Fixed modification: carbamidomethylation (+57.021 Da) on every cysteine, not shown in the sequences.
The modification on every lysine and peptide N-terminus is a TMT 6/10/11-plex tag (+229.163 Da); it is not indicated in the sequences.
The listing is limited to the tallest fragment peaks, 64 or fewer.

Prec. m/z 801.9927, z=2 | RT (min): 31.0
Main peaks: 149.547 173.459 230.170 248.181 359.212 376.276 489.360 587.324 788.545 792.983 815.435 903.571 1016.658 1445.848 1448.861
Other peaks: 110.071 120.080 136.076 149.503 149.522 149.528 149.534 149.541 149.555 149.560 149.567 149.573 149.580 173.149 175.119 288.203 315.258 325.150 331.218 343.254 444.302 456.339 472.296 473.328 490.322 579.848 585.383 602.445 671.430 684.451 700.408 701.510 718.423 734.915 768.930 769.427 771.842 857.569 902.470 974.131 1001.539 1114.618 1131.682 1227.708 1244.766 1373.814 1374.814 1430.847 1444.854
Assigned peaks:
- 376.28: y1 +K
- 489.36: y2 +L
- 602.45: y3 +L
- 701.51: y4 +V
- 788.55: y5 +S
- 903.57: y6 +N(+0.98)
- 1016.66: y7 +L
- 1131.68: y8 +D
- 1244.77: y9 +L
- 359.21: b1 +E
- 472.30: b2 +L
- 587.32: b3 +D
- 700.41: b4 +L
- 815.44: b5 +N(+0.98)
- 902.47: b6 +S
- 1001.54: b7 +V
- 1114.62: b8 +L
- 1227.71: b9 +L
- 331.22: a1
- 444.30: a2
- 792.98: precursor-H2O²⁺
- 230.17: tag ion
Putative IDs: {"ELDLN(+0.98)SVLLK": "99%"}
Modifications: deamidation on N5
Chemical formula: C67[13C]8H129N13[15N]2O22
Mass error: +3.9 ppm
Intensity explained: 57%
Bonds covered: 9 of 9
Protein: Ribonuclease T2 (RNASET2, O00584)
Protein positions: 144-153
Species: Homo sapiens
Neutral mass: 1601.971 Da

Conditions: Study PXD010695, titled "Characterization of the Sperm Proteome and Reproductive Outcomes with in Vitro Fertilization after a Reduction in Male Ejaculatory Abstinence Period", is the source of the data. The sample was sourced from Homo sapiens. Sample details: material: sperm from semen; clinical group: normal. Digestion protease: trypsin. Instrument and fragmentation method: Orbitrap Fusion, HCD.